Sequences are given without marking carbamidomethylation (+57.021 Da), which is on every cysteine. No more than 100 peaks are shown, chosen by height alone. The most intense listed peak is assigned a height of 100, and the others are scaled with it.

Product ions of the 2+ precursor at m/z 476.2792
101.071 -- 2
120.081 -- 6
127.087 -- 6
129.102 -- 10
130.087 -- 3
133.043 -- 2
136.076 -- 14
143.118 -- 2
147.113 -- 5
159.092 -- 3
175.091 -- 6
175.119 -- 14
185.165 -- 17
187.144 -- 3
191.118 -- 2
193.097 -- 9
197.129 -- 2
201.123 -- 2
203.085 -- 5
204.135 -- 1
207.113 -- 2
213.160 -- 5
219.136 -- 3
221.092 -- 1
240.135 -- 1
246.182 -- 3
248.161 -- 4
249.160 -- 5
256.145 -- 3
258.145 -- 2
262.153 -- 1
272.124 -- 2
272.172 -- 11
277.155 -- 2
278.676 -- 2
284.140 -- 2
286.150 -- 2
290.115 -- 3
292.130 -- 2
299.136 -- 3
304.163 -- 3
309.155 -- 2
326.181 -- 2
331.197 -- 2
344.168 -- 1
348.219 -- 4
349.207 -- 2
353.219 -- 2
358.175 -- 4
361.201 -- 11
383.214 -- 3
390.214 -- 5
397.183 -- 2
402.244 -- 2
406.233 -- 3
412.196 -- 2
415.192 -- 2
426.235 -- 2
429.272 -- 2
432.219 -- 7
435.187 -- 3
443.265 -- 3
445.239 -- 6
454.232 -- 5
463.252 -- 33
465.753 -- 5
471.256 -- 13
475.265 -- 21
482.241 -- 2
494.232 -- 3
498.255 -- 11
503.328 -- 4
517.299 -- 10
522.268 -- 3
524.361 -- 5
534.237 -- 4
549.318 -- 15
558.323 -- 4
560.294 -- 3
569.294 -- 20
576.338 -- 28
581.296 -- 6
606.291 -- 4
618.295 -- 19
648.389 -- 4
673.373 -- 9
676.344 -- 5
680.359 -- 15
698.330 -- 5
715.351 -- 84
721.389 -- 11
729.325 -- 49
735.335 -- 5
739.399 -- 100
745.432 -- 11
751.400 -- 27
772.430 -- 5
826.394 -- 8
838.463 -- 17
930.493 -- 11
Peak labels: 129.102 = y1-H2O, 130.087 = y1-NH3, 136.076 = immonium Y, 147.113 = y1, 185.165 = a2, 213.160 = b2, 248.161 = y2, 331.197 = y3-H2O, 349.207 = y3, 361.201 = y7-H2O 2+, 406.233 = y4, 445.239 = y5-H2O, 463.252 = y5, 558.323 = y6-H2O, 576.338 = y6, 721.389 = y7-H2O, 739.399 = y7, 838.463 = y8
Hits:
  IVYLGGTTK, firm, 99%
Mods: none | Molecular formula: C44H74N10O13 | Calculated mass: 950.5437 Da | Precursor mass error: +0.2 ppm | Matched intensity: 33% | Bonds covered: 8 of 8 | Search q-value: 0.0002 | Protein's organism: Chlamydomonas reinhardtii | Neutral mass: 950.544 Da

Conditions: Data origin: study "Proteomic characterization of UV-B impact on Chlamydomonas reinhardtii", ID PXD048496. Taxonomy: Chlamydomonas reinhardtii. Sample details: material: cells, membrane-enriched pellet; treatment: UV-B; time: 16 h; medium: High Salt Medium. Digestion: trypsin. The instrument used was Q Exactive HF.